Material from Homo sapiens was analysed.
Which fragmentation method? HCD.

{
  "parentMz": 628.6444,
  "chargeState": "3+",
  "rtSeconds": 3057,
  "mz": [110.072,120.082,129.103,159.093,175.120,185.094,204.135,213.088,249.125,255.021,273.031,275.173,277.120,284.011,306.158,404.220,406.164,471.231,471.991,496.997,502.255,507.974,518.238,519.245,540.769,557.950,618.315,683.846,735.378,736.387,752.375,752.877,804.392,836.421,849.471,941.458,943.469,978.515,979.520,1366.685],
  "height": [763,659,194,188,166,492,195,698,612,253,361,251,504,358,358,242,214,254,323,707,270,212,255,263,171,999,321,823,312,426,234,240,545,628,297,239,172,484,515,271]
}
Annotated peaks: imm. H at 110.072 | y_1-H2O at 129.103 | imm. W at 159.093 | a_2 at 185.094 | y_2 at 204.135 | b_2 at 213.088 | y_3 at 275.173 | int(PAH) at 306.158 | y_4 at 404.220 | y_8^2 at 471.231 | b_5 at 518.238 | y_5 at 519.245 | b_10^2 at 540.769 | y_15^3 at 557.950 | y_6 at 618.315 | y_12^2 at 683.846 | y_13^2 at 752.375 | y_13^2 13C at 752.877 | y_7 at 804.392 | y_15^2 at 836.421 | y_8 at 941.458 | b_9 at 943.469 | y_12 at 1366.685
Possible peptides:
1) PDPAHPNTLHWVDEAGK	very strong, 99%
Modified residues: none; Chemical formula: C84H122N24O26; From protein: Transferrin receptor protein 2 (TFR2, Q9UP52); Location: 203-219; Taxon: Homo sapiens; Order not shown by the fragments: P1-D2, P3-A4, P6-L9, G16-K17